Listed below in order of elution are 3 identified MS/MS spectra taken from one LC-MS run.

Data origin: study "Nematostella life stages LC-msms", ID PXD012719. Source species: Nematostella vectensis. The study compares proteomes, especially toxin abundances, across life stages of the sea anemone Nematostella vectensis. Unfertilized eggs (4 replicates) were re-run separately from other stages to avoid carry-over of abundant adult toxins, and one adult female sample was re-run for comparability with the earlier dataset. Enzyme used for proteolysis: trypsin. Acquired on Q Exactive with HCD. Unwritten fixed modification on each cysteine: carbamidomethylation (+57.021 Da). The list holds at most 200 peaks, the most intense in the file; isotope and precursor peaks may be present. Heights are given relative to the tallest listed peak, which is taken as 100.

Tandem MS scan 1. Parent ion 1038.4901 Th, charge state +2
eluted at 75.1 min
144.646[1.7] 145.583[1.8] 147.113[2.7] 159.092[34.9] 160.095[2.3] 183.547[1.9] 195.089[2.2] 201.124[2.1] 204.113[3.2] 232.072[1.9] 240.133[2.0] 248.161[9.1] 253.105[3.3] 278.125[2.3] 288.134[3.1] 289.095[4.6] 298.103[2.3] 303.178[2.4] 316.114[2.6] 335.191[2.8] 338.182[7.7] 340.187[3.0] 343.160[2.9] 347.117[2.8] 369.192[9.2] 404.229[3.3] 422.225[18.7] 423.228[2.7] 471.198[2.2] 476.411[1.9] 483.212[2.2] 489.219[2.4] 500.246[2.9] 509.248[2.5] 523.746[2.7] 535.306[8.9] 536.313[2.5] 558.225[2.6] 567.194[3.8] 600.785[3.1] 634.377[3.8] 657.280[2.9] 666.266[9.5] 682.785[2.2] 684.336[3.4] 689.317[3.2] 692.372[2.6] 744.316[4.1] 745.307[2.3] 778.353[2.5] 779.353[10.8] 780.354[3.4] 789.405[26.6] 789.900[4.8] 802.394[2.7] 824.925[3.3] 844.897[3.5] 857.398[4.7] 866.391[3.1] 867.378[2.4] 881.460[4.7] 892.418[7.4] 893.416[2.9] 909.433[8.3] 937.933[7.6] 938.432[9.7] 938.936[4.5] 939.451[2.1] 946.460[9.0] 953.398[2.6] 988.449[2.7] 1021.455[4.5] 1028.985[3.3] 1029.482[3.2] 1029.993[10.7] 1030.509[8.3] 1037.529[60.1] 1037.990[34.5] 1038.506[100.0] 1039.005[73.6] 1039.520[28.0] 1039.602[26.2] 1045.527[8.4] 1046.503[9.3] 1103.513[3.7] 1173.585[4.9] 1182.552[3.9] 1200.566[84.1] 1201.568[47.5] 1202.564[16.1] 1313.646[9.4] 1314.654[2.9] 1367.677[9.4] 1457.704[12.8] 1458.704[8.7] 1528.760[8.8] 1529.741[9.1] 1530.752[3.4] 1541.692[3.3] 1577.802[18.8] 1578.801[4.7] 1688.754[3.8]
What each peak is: 147.113: y1, 248.161: y2, 335.191: y3, 422.225: y4, 535.306: y5, 634.377: y6, 909.433: y8, 1046.503: y9, 523.746: y9^2, 1103.513: y10, 1200.566: y11, 600.785: y11^2, 1313.646: y12, 1457.704: y14, 1528.760: y15, 1688.754: y16, 844.897: y16^2, 937.933: y17^2, 988.449: y18^2, 201.124: b2, 892.418: y8-NH3, 1182.552: y11-H2O, 369.192: b3-H2O, 657.280: b6-H2O, 744.316: b7-H2O, 857.398: b8-H2O, 1028.985: prec-H2O^2, 1037.990: prec^2, 195.089: int GH, 288.134: int TW, 289.095: int CAG, 347.117: int WC, 567.194: int PGHCD, 666.266: int PGHCDV, 159.092: imm(W), 160.095: imm(W) iso1, 423.228: y4 iso1, 536.313: y5 iso1, 893.416: y8-NH3 iso1, 938.432: y17^2 iso1, 938.936: y17^2 iso2, 1029.482: prec-H2O^2 iso1, 1201.568: y11 iso1, 1202.564: y11 iso2, 1314.654: y12 iso1, 1458.704: y14 iso1
Peptide: VTWCAGSLPGHCDVISSTK selected as M+1, probability 99%

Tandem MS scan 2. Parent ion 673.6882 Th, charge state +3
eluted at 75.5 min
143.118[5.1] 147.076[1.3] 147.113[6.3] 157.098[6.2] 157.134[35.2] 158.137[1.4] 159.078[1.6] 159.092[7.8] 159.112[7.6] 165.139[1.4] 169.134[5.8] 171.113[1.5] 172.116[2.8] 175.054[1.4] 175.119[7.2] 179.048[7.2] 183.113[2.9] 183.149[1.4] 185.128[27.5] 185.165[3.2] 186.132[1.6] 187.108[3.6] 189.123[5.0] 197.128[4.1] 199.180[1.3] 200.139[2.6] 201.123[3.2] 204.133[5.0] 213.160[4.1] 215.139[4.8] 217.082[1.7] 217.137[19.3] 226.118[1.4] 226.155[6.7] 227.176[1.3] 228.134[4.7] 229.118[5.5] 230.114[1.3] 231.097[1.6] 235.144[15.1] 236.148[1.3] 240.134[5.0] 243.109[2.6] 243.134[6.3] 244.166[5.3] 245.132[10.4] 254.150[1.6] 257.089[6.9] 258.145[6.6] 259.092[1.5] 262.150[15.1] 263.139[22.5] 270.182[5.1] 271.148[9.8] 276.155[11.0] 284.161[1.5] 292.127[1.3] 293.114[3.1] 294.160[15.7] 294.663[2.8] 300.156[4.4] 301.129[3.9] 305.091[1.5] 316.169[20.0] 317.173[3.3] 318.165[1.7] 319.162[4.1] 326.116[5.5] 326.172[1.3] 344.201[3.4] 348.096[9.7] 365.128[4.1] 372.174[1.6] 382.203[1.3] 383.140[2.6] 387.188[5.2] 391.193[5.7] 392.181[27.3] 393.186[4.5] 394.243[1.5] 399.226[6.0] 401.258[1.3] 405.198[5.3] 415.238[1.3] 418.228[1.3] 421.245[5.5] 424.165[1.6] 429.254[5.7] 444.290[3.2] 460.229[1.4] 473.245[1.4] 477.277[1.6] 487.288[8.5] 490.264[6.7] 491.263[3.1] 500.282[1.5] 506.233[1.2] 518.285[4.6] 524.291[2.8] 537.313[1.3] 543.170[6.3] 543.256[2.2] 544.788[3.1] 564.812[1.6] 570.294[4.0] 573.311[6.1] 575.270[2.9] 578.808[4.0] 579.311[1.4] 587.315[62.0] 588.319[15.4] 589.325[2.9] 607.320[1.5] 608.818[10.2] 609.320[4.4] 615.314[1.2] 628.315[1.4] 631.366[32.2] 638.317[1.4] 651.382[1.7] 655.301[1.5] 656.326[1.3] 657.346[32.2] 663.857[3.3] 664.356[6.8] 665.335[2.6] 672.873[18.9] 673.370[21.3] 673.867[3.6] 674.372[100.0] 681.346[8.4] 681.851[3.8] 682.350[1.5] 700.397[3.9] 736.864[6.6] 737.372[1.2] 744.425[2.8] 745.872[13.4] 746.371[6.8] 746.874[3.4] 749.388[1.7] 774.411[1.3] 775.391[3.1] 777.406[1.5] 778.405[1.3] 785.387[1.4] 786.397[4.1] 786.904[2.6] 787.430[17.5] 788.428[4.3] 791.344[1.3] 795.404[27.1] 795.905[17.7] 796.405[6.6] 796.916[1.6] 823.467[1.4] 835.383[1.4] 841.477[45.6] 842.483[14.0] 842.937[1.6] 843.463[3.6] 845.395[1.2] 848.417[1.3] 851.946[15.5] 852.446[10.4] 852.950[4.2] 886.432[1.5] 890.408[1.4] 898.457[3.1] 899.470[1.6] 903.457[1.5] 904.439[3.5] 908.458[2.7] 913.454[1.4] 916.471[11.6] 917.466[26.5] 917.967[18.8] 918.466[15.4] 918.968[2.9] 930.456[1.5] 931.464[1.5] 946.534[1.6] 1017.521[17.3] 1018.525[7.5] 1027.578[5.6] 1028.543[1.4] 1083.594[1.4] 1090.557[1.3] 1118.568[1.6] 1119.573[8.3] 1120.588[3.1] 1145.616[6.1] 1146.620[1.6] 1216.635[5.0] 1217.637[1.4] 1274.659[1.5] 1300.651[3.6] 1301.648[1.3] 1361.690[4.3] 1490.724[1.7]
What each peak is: 175.119: y1, 262.150: y2, 391.193: y3, 490.264: y4, 587.315: y5, 294.160: y5^2, 700.397: y6, 787.430: y7, 916.471: y8, 1017.521: y9, 1145.616: y10, 573.311: y10^2, 1274.659: y11, 1361.690: y12, 681.346: y12^2, 1490.724: y13, 745.872: y13^2, 795.404: y14^2, 851.946: y15^2, 917.466: y16^2, 185.128: b2, 316.169: b3, 429.254: b4, 570.294: y5-NH3, 898.457: y8-H2O, 736.864: y13-H2O^2, 786.397: y14-H2O^2, 842.937: y15-H2O^2, 908.458: y16-H2O^2, 1300.651: b12-H2O, 157.134: a2, 401.258: a4, 169.134: int PV-CO, 183.113: int SL-H2O, 185.165: int IV-CO, 197.128: int PV, 201.123: int SL, 213.160: int IV, 217.082: int ES, 217.137: int IM-CO, 229.118: int VE, 231.097: int TE, 240.134: int EK-H2O, 245.132: int IM, 258.145: int EK, 326.172: int PVE, 344.201: int MIV, 473.245: int MIVE, 158.137: a2 iso1, 186.132: b2 iso1, 294.663: y5^2 iso1, 317.173: b3 iso1, 491.263: y4 iso1, 588.319: y5 iso1, 589.325: y5 iso2, 681.851: y12^2 iso1, 682.350: y12^2 iso2, 737.372: y13-H2O^2 iso1, 746.371: y13^2 iso1, 746.874: y13^2 iso2, 786.904: y14-H2O^2 iso1, 788.428: y7 iso1, 795.905: y14^2 iso1, 796.405: y14^2 iso2, 852.446: y15^2 iso1, 852.950: y15^2 iso2, 917.967: y16^2 iso1, 918.466: y16^2 iso2, 918.968: y16^2 iso3, 1018.525: y9 iso1, 1146.620: y10 iso1, 1301.648: b12-H2O iso1
Peptide: AIMIVESEKTESLPVESR selected as M+1, probability 99%

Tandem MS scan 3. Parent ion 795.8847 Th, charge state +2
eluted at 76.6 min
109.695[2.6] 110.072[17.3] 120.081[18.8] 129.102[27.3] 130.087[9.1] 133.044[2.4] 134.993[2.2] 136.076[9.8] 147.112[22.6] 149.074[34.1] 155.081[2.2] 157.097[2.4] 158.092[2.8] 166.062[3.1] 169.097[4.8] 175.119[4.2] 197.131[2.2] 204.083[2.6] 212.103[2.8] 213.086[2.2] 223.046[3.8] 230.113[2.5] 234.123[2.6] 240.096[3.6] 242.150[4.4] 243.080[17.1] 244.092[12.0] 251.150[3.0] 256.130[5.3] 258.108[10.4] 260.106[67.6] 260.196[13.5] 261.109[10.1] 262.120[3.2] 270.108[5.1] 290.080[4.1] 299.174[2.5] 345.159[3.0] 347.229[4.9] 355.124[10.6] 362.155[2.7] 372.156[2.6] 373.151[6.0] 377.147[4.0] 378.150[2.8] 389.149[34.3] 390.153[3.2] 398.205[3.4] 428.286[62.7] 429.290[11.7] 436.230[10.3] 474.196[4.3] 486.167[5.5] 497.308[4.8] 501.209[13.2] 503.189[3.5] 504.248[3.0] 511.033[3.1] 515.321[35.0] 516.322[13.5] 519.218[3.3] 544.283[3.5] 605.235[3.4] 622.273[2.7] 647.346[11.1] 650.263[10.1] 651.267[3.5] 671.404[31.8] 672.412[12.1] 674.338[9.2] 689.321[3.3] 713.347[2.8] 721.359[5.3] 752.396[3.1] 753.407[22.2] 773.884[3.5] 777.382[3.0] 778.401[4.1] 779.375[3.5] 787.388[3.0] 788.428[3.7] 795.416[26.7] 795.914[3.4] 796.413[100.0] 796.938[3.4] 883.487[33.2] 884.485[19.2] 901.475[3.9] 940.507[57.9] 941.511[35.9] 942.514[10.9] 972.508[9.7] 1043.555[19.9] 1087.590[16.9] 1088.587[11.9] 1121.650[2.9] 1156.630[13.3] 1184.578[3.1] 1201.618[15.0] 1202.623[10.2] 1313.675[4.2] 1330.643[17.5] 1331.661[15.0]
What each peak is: 147.112: y1, 260.196: y2, 428.286: y4, 515.321: y5, 671.404: y7, 883.487: y9, 940.507: y10, 1201.618: y12, 260.106: b2, 389.149: b3, 503.189: b4, 650.263: b5, 129.102: y1-H2O, 130.087: y1-NH3, 497.308: y5-H2O, 1184.578: y12-NH3, 721.359: y14-NH3^2, 243.080: b2-NH3, 486.167: b4-NH3, 155.081: int GP, 157.097: int GV, 169.097: int PA, 213.086: int PD, 230.113: int QE-CO, 234.123: int NF-CO, 240.096: int QE-H2O, 244.092: int EN, 256.130: int SPA, 258.108: int QE, 262.120: int NF, 270.108: int GPD, 519.218: int QENF, 120.081: imm(F), 261.109: b2 iso1, 390.153: b3 iso1, 429.290: y4 iso1, 516.322: y5 iso1, 651.267: b5 iso1, 672.412: y7 iso1, 884.485: y9 iso1, 941.511: y10 iso1, 942.514: y10 iso2, 1202.623: y12 iso1
Peptide: MQENFGPDGVSPALK selected as M+1, probability 99%